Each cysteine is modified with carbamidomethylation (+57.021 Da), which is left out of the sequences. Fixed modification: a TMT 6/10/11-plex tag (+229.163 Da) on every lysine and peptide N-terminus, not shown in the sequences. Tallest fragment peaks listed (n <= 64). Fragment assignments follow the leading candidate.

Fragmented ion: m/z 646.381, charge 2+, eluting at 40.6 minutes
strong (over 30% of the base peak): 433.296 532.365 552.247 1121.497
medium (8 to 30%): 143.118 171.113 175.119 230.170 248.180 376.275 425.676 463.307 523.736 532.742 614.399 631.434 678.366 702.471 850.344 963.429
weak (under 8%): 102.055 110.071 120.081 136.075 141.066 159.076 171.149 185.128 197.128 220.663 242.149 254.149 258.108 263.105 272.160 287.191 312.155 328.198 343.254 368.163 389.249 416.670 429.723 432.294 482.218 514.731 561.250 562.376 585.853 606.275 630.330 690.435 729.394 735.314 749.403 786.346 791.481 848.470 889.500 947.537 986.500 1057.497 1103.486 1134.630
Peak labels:
  175.119 y1 +R
  614.399 y6
  287.191 b1 +G
  678.366 b4 +LYD
  749.403 b5 +A
  848.470 b6 +V
  947.537 b7 +V
  328.198 y3-NH3
  136.075 Imm-Y
  230.170 intact tag
Peptide call: GLYDAVVLGR (probable, 90%)
Modifications: only the fixed ones | Chemical formula: C56[13C]4H99N14[15N]O16 | Calculated monoisotopic mass: 1290.7499 Da | Intensity explained: 13% | Bonds covered: 6 of 9 | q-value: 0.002 | Observed mass: 1290.747 Da | Order not shown by the fragments: L2-D4, L8-G9
Looks chimeric with: M[Oxidation]NDEDLTGLAVVGK/3 at m/z 646.02, with y1 376.275, y2 433.296, y3 532.365, b3 606.275, y4 631.434, y5 702.471, b4 735.314, b5 850.344, b6 963.429, b8 1121.497

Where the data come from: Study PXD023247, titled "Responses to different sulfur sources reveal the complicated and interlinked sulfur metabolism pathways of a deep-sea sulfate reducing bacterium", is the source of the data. The sample analysed here came from Oceanidesulfovibrio marinus. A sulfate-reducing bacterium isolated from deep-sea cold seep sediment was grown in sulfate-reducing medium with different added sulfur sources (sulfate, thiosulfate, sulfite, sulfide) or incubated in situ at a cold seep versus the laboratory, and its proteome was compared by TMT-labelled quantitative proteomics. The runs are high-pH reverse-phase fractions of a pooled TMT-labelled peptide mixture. Experimental condition: run type: fraction series; strain: CS1; material: cells. The sample was digested using trypsin. Spectra were recorded on Q Exactive Plus using HCD fragmentation.